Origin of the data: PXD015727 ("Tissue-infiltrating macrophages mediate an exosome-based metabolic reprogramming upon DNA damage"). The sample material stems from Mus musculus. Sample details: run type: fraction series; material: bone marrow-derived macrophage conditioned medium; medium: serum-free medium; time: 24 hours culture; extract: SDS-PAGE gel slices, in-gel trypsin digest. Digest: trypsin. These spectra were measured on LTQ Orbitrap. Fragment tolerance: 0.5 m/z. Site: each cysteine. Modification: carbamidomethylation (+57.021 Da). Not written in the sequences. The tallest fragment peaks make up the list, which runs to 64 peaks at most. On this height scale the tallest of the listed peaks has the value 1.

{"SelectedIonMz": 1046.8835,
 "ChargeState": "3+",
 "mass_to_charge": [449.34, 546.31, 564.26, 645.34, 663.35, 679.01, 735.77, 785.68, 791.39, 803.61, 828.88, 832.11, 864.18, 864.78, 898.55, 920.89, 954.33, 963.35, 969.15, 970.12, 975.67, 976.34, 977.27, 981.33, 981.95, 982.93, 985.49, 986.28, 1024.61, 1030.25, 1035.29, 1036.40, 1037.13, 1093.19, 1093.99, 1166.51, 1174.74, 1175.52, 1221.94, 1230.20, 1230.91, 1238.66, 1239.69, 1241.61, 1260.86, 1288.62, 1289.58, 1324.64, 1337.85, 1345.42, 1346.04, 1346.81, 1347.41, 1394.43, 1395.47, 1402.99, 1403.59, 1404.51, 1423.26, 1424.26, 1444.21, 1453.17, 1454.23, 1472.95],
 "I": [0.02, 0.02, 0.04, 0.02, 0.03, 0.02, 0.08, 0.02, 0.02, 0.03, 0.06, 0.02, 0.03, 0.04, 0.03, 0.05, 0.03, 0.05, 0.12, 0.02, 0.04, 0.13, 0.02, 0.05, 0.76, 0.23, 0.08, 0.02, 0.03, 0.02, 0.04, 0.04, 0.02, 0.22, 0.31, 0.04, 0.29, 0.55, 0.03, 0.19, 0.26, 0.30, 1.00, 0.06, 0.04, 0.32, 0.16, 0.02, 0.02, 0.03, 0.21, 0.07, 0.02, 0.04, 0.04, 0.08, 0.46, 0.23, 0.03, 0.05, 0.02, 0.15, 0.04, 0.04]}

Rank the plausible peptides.
YAVDDVQYTDEIASVLTSRNPSVLLTLR - almost certain, 99%

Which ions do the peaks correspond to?
y25²⁺ at 1403.59, y23²⁺ at 1288.62, y22²⁺ at 1238.66, y21²⁺ at 1174.74, y20²⁺ at 1093.19, y24²⁺ at 1346.04, y26²⁺ at 1453.17, y18-H2O²⁺ at 976.34, y26³⁺ at 969.15, y13²⁺ at 735.77, b5 at 564.26, y16²⁺ at 864.18, b6 at 663.35, b8 at 954.33, y8 at 898.55, b5-H2O at 546.31, y12²⁺ at 679.01, b7 at 791.39, b4 at 449.34, b6-H2O at 645.34

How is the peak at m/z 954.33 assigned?
Identity of m/z 954.33: b8 - the first 8 residues (YAVDDVQY), charge 1+.

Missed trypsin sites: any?
The count is 1, after R19.

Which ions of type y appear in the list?
y8, y12, y13, y16, y20, y21, y22, y23, y24, y25 and y26.